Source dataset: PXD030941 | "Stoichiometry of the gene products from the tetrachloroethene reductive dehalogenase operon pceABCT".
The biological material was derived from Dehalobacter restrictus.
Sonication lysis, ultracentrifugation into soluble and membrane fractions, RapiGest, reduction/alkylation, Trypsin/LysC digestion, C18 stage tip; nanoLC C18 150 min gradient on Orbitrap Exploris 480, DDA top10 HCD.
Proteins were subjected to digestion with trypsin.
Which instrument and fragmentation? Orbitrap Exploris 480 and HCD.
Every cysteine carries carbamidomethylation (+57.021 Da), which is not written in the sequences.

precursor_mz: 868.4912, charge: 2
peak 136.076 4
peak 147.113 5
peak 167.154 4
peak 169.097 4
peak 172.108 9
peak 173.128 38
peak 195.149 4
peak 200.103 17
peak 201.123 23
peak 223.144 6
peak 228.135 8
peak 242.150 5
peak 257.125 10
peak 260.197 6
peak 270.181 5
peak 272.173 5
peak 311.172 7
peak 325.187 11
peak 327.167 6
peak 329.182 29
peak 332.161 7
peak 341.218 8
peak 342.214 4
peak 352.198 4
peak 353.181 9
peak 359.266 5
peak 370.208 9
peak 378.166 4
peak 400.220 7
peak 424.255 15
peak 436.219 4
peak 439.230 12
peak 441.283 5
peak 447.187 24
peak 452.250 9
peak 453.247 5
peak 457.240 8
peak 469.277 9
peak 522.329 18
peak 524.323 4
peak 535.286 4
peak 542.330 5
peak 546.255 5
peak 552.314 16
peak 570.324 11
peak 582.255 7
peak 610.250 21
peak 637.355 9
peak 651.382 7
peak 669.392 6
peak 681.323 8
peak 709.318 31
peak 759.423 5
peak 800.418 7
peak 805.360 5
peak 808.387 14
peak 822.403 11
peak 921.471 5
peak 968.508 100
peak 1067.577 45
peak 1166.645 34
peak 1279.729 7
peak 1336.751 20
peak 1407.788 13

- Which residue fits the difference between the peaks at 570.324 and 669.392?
  Peak-to-peak difference 99.068; matches valine (V), residue mass 99.068.

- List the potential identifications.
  {"TVQAGLVVPAYDYVLK": 0.90}

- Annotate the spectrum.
    147.11 y1
  260.20 y2
  359.27 y3
  522.33 y4
  637.36 y5
  800.42 y6
  968.51 y8
  1067.58 y9
  1166.65 y10
  1279.73 y11
  1336.75 y12
  1407.79 y13
  201.12 b2
  329.18 b3
  400.22 b4
  457.24 b5
  570.32 b6
  669.39 b7
  759.42 y14-H2O++
  311.17 b3-H2O
  439.23 b5-H2O
  552.31 b6-H2O
  651.38 b7-H2O
  173.13 a2
  542.33 a6
  169.10 int(PA)
  172.11 int(QA-CO)
  200.10 int(QA)
  228.14 int(VQ)
  242.15 int(AGL)
  257.13 int(QAG)
  270.18 int(GLV)
  332.16 int(PAY)
  341.22 int(AGLV)
  370.21 int(QAGL)
  378.17 int(DYV)
  447.19 int(PAYD)
  610.25 int(PAYDY)
  709.32 int(PAYDYV)
  136.08 imm. Y

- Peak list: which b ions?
  b2, b3, b4, b5, b6 and b7.

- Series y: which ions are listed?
  y1, y2, y3, y4, y5, y6, y8, y9, y10, y11, y12 and y13.

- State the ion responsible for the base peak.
  At m/z 968.508 the ion is y8, which denotes the last 8 residues (PAYDYVLK), charge 1+.

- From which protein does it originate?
  Glycine--tRNA ligase alpha subunit (glyQ, A0A857DFT5), residues 223 to 238.